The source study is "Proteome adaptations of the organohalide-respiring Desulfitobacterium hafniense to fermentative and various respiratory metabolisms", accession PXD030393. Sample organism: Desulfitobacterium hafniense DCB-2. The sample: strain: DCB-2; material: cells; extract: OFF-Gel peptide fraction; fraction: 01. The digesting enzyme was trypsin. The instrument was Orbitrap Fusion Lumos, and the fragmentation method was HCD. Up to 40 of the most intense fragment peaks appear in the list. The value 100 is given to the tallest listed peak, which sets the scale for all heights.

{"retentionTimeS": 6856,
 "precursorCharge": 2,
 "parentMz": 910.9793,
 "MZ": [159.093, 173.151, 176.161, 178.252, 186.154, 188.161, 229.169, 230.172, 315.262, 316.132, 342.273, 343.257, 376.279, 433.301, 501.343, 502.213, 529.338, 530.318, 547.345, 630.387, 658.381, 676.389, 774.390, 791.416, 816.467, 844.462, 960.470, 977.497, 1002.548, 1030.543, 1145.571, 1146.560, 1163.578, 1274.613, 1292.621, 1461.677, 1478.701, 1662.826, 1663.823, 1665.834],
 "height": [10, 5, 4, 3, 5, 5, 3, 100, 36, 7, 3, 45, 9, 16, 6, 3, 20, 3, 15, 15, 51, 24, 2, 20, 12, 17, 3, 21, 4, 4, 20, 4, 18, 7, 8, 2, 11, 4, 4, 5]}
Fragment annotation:
376.279: y1+ +K(+229.16)
433.301: y2+ +G
547.345: y3+ +N
676.389: y4+ +E
791.416: y5+ +D
977.497: y6+ +W
1163.578: y7+ +W
1292.621: y8+ +E
1478.701: y9+ +W
343.257: b1+ +(+229.16)-I
529.338: b2+ +W
658.381: b3+ +E
844.462: b4+ +W
1030.543: b5+ +W
1145.571: b6+ +D
1274.613: b7+ +E
530.318: y3-NH3+
774.390: y5-NH3+
960.470: y6-NH3+
1146.560: y7-NH3+
1461.677: y9-NH3+
315.262: a1+
501.343: a2+
630.387: a3+
816.467: a4+
1002.548: a5+
316.132: WE internal
502.213: WEW internal
159.093: imm W
230.172: intact tag
Likeliest peptide: (+229.16)-IWEWWDENGK(+229.16) (0.99)
PTMs: a TMT 6/10/11-plex tag on the N-terminus and a TMT 6/10/11-plex tag on K10
Mass error: +7.8 ppm
Backbone bonds with an ion: 9 of 9
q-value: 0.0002
Species: Desulfitobacterium hafniense
Neutral mass: 1819.944 Da